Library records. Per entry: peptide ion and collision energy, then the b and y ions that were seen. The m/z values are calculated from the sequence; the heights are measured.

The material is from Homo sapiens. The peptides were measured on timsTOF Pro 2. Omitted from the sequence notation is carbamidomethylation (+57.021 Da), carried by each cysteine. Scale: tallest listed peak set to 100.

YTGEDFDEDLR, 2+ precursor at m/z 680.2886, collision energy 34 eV
265.12;100 = b2
288.20;66 = y2
322.14;14 = b3
403.23;10 = y3
451.18;38 = b4
532.27;51 = y4
566.21;14 = b5
647.30;91 = y5
713.28;13 = b6
794.37;56 = y6
828.30;3 = b7
909.39;46 = y7
957.35;4 = b8
1038.44;21 = y8
1072.37;7 = b9
1095.46;74 = y9
1196.51;14 = y10

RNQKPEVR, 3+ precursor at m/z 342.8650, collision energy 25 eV
271.15;28 = b2
274.19;37 = y2
312.68;18 = b5++
399.21;29 = b3
403.23;27 = y3
500.28;100 = y4
527.30;7 = b4
628.38;11 = y5

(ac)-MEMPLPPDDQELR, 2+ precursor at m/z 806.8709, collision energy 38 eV
288.20;8 = y2
303.10;100 = b2
434.14;47 = b3
531.19;44 = b4
545.30;25 = y4
644.28;19 = b5
660.33;8 = y5
775.36;48 = y6
872.41;32 = y7
953.41;36 = b8
969.46;42 = y8
1082.55;19 = y9
1179.60;41 = y10

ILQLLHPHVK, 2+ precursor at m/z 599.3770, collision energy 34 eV
227.18;51 = b2
355.23;74 = b3
383.24;55 = y3
468.32;28 = b4
480.29;100 = y4
581.40;70 = b5
617.35;13 = y5
718.46;12 = b6
730.44;70 = y6
843.52;24 = y7
971.58;38 = y8
1051.64;29 = b9
1084.66;53 = y9

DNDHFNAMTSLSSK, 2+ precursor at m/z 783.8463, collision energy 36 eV
321.18;100 = y3
521.29;19 = y5
629.23;73 = b5
938.46;37 = y9
1085.53;37 = y10

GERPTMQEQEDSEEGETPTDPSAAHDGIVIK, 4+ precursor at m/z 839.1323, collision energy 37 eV
336.66;69 = b6++
343.17;12 = b3
359.27;100 = y3
400.69;59 = b7++
465.21;59 = b8++
529.24;60 = b9++
541.27;38 = b5
554.31;88 = y11++
593.76;67 = b10++
651.27;31 = b11++
662.35;50 = y13++
672.31;14 = b6
694.79;36 = b12++
710.88;77 = y14++
759.31;46 = b13++
761.40;71 = y15++
800.37;29 = b7
823.83;51 = b14++
825.92;40 = y16++
852.34;56 = b15++
854.43;55 = y17++
918.95;50 = y18++
929.41;12 = b8
967.39;27 = b17++
1026.99;44 = y20++
1057.47;54 = b9
1084.50;49 = y21++
1107.62;61 = y11
1149.02;56 = y22++

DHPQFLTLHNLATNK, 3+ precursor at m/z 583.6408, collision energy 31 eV
253.09;76 = b2
362.20;100 = y3
369.68;69 = b6++
546.32;34 = y5
660.37;87 = y6
694.36;60 = b12++
700.39;69 = y12++
748.91;31 = y13++
1011.56;16 = y9

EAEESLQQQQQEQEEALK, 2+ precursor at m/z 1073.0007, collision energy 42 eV
260.20;50 = y2
331.23;50 = y3
459.17;67 = b4
460.28;100 = y4
589.32;70 = y5
659.29;91 = b6
717.38;89 = y6
787.35;76 = b7
846.42;48 = y7
915.41;26 = b8
974.48;50 = y8
1102.54;78 = y9
1230.60;48 = y10
1358.65;85 = y11

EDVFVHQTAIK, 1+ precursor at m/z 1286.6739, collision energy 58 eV
344.15;48 = b3
432.28;59 = y4
491.21;100 = b4
560.34;68 = y5
590.28;24 = b5
697.40;62 = y6
727.34;80 = b6
796.47;30 = y7
855.40;55 = b7
943.54;23 = y8
956.45;33 = b8
1027.48;58 = b9
1042.60;12 = y9
1140.57;56 = b10
1157.63;28 = y10

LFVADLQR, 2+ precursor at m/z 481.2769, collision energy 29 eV
261.16;38 = b2
303.18;23 = y2
360.23;5 = b3
416.26;43 = y3
431.27;11 = b4
531.29;39 = y4
546.29;10 = b5
602.33;52 = y5
701.39;100 = y6
848.46;45 = y7